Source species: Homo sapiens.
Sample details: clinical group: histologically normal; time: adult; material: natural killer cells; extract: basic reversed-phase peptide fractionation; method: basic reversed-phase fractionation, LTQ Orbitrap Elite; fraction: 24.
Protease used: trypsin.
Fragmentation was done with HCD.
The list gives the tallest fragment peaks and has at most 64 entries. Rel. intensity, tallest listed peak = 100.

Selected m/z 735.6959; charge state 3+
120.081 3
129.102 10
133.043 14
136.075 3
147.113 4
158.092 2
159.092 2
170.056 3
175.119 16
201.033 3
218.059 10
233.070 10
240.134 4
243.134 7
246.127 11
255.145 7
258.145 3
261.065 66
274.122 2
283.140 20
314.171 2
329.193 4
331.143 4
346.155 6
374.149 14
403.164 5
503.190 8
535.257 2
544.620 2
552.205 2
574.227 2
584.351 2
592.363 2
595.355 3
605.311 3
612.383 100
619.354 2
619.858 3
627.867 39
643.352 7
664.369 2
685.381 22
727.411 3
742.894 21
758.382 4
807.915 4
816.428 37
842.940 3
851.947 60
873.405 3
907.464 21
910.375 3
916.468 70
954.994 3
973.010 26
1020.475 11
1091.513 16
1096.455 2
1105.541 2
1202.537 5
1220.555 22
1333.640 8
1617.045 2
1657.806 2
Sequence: [Carbamyl]-GC[Carbamidomethyl]IEAFDDSGKVRDPQLVR
Match confidence: 99%
Modifications: carbamylation on the N-terminus and carbamidomethylation on C2; Elemental formula: C92H149N29O32S; Error: +0.7 ppm; Intensity explained: 77%; Bonds covered: 11 of 18; From protein: RAS guanyl-releasing protein 2 (RASGRP2, Q7LDG7); Position in protein: 19-37; Species: Homo sapiens
Fragment assignments:
m/z 175.12: y1
m/z 612.38: y5
m/z 727.41: y6
m/z 584.35: y10++
m/z 627.87: y11++
m/z 685.38: y12++
m/z 742.89: y13++
m/z 816.43: y14++
m/z 851.95: y15++
m/z 916.47: y16++
m/z 973.01: y17++
m/z 261.07: b2
m/z 374.15: b3
m/z 503.19: b4
m/z 574.23: b5
m/z 158.09: y1-NH3
m/z 595.36: y5-NH3
m/z 619.35: y11-NH3++
m/z 807.92: y14-NH3++
m/z 842.94: y15-H2O++
m/z 907.46: y16-H2O++
m/z 233.07: a2
m/z 346.16: a3
m/z 243.13: internal-IE
m/z 246.13: internal-C[Carbamidomethyl]I-CO
m/z 274.12: internal-C[Carbamidomethyl]I
m/z 314.17: internal-IEA
m/z 403.16: internal-C[Carbamidomethyl]IE
m/z 120.08: immonium F
m/z 133.04: immonium C(cam)
m/z 619.86: y11-NH3++ 13C